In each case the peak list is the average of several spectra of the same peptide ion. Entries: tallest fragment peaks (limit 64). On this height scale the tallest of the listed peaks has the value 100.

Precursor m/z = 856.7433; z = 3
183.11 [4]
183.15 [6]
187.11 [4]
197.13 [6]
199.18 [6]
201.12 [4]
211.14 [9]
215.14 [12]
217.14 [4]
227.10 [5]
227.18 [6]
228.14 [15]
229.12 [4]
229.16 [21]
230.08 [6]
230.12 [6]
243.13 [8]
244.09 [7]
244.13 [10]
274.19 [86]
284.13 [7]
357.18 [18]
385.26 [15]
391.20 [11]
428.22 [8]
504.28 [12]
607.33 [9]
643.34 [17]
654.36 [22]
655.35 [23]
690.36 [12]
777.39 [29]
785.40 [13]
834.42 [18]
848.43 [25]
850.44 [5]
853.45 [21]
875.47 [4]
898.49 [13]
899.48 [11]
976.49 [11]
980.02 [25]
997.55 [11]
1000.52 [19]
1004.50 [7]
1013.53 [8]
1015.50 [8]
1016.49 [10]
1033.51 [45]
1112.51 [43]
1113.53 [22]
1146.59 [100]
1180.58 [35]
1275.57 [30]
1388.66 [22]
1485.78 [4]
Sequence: SRFNLTDYDYLFGQASWLTDR (prob. 0.99)
Mods: none
Elemental formula: C117H166N30O36
Matched intensity: 35%
Bond coverage: 10 of 20
Source protein: Uncharacterized protein YdiY (ydiY, P76206)
Location: 104-124
Order not shown by the fragments: S1-D7, Y8-D9, L18-R21
Assignments:
183.11 [4] <?>
183.15 [6] <?>
187.11 [4] <?>
197.13 [6] <?>
199.18 [6] <?>
201.12 [4] <?>
211.14 [9] <?>
215.14 [12] <?>
217.14 [4] <?>
227.10 [5] <?>
227.18 [6] <?>
228.14 [15] <?>
229.12 [4] <?>
229.16 [21] <?>
230.08 [6] <?>
230.12 [6] <?>
243.13 [8] <?>
244.09 [7] <?>
244.13 [10] <?>
274.19 [86] <?>
284.13 [7] <?>
357.18 [18] <?>
385.26 [15] <?>
391.20 [11] <?>
428.22 [8] <?>
504.28 [12] <y(4)>
607.33 [9] <?>
643.34 [17] <?>
654.36 [22] <?>
655.35 [23] <?>
690.36 [12] <y(5)>
777.39 [29] <y(6)>
785.40 [13] <?>
834.42 [18] <b(7)>
848.43 [25] <y(7)>
850.44 [5] <?>
853.45 [21] <?>
875.47 [4] <?>
898.49 [13] <?>
899.48 [11] <?>
976.49 [11] <y(8)>
980.02 [25] <?>
997.55 [11] <?>
1000.52 [19] <?>
1004.50 [7] <?>
1013.53 [8] <?>
1015.50 [8] <y(9)-18>
1016.49 [10] <y(9)-17>
1033.51 [45] <y(9)>
1112.51 [43] <b(9)>
1113.53 [22] <b(9) iso1>
1146.59 [100] <?>
1180.58 [35] <y(10)>
1275.57 [30] <b(10)>
1388.66 [22] <b(11)>
1485.78 [4] <?>

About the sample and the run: The sample is from Escherichia coli. The data were collected using HCD fragmentation.